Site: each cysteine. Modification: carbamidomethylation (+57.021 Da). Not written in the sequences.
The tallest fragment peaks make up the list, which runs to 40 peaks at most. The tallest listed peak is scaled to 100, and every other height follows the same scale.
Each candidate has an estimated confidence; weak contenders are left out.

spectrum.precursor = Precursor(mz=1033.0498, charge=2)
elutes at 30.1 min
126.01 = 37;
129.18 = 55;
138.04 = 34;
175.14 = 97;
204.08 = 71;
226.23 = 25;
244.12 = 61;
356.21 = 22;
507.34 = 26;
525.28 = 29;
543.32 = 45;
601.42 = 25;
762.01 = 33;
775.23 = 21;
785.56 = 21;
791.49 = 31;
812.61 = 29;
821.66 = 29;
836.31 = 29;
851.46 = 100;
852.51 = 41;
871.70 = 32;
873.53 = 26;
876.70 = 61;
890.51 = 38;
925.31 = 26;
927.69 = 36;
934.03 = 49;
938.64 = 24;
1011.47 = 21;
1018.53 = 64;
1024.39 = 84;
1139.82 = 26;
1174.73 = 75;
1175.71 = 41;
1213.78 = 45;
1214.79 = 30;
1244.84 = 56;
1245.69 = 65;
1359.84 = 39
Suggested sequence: VVDKTYNAGVKVETATVDR
How sure: 99%
Precursor error: -0.0 ppm; Protein match: Elongation factor P (efp, A0QWR4); Residues: 49-67; Taxon: Mycolicibacterium smegmatis
Assigned peaks: 175.14: y(1), 525.28: b(5)-H2O, 543.32: b(5), 762.01: y(14)++, 791.49: y(7), 812.61: y(15)++, 873.53: b(8)-H2O or y(8)-NH3, 876.70: y(16)++, 890.51: y(8), 925.31: y(17)-H2O++, 934.03: y(17)++, 1018.53: y(9), 1024.39: prec-H2O++, 1174.73: y(11), 1245.69: y(12), 1359.84: y(13)

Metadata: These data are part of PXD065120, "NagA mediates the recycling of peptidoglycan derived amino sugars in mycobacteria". The sample under study is from Mycolicibacterium smegmatis. Sample conditions: material: whole cells; medium: Middlebrook 7H9; time: mid-exponential phase (OD600 0.8); genotype: wild type. Digested with trypsin. Instrument = Orbitrap Fusion. Fragment m/z values are accurate only to about 0.5.